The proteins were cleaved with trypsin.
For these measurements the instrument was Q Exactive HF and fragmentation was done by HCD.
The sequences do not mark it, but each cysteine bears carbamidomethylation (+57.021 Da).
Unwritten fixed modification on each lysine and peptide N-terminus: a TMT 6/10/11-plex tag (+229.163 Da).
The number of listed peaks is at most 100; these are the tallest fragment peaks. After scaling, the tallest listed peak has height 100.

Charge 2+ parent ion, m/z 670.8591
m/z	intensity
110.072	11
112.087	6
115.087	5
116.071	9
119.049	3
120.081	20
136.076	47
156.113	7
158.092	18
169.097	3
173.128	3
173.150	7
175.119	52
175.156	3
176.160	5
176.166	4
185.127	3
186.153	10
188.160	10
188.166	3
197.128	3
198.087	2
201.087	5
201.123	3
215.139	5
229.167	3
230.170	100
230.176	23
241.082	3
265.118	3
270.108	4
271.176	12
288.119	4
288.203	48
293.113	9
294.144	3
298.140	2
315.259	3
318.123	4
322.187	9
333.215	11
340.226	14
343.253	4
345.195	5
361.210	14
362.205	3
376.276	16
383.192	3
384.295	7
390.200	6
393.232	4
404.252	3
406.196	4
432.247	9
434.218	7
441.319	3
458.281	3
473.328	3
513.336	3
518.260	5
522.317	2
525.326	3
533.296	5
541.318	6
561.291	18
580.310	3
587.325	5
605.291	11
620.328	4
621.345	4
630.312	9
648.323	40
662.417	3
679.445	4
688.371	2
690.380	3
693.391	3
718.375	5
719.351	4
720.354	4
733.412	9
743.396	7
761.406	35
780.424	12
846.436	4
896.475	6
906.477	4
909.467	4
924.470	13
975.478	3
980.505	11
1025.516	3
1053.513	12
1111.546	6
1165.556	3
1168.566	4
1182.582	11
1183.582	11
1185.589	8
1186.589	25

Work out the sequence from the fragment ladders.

The 2+ precursor ion, m/z 670.8591, has neutral mass 1339.704 Da.

y series, C-terminal residue first, counted from water plus a proton (19.018):
y1 175.119: +156.101 = R
y2 288.203: +113.084 = L/I
y4 580.310: +292.107 = possibly E + Y (order not shown)
y5 693.391: +113.081 = L/I
y6 780.424: +87.033 = S
y7 909.467: +129.043 = E
y8 980.505: +71.038 = A
From the last y ion up to MH+: 360.21 = M with the terminal +229.16

For the b series, read from the N-terminus and start from a proton (1.007):
b1 361.210: +360.203 = M with the terminal +229.16
b2 432.247: +71.037 = A
b3 561.291: +129.044 = E
b4 648.323: +87.032 = S
b5 761.406: +113.083 = L/I
b6 924.470: +163.064 = Y
b7 1053.513: +129.043 = E
MH+ minus water minus the last b ion: 269.19 = possibly L/I + R (order not shown)

Peptide match MAESLYEIR; calc. mass 1339.701 Da. These steps cannot tell L from I.

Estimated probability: 0.99
Peak identities:
* 112.09 = immonium R-NH3
* 136.08 = immonium Y
* 158.09 = y1-NH3
* 173.13 = int(SL-CO)
* 175.12 = y1
* 201.09 = int(AE)
* 201.12 = int(SL)
* 230.17 = intact tag
* 265.12 = int(YE-CO)
* 270.11 = int(AES-H2O)
* 271.18 = y2-NH3
* 288.12 = int(AES)
* 288.20 = y2
* 293.11 = int(YE)
* 333.22 = a1
* 361.21 = b1
* 404.25 = a2
* 406.20 = int(LYE)
* 432.25 = b2
* 533.30 = a3
* 561.29 = b3
* 580.31 = y4
* 620.33 = a4
* 630.31 = b4-H2O
* 648.32 = b4
* 693.39 = y5
* 733.41 = a5
* 743.40 = b5-H2O
* 761.41 = b5
* 780.42 = y6
* 896.48 = a6
* 909.47 = y7
* 924.47 = b6
* 980.51 = y8
* 1025.52 = a7
* 1053.51 = b7
Probable second peptide in the scan: YLDGLDVCR/2 at m/z 670.35, with y3 434.22, b3 621.35, y6 719.35, b6 906.48